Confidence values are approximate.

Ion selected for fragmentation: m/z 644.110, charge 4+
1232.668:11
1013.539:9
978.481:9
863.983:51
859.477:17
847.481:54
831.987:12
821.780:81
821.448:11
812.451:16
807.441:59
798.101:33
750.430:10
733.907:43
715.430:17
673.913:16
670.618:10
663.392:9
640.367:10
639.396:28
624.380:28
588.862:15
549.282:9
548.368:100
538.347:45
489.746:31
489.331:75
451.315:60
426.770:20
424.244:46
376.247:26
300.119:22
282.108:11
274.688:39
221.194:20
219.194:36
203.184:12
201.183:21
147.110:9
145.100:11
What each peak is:
y1: 451.315
y2: 548.368
y2²⁺: 274.688
y3: 663.392
y4: 750.430
y5: 847.481
y5²⁺: 424.244
b1: 376.247
b2: 489.331
b4: 715.430
b8²⁺: 733.907
b9²⁺: 807.441
b10²⁺: 863.983
b13²⁺: 1013.539
int PSD-H2O: 282.108
int PSD: 300.119
int PEGM(+15.99)K(+304.21)D: 978.481
Peptide candidates:
* (+304.21)-AIPEGM(+15.99)K(+304.21)DFIPSDPK(+304.21) (confidence 0.98)
Formula: C95[13C]21H189N26[15N]3O33S; Theoretical neutral mass: 2572.4339 Da; Observed mass: 2572.411 Da

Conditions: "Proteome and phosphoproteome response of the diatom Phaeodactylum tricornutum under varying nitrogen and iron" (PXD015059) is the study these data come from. Sample origin: Phaeodactylum tricornutum. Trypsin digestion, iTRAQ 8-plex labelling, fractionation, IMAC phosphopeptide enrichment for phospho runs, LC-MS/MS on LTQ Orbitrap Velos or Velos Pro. The mass spectrometer was LTQ Orbitrap Velos.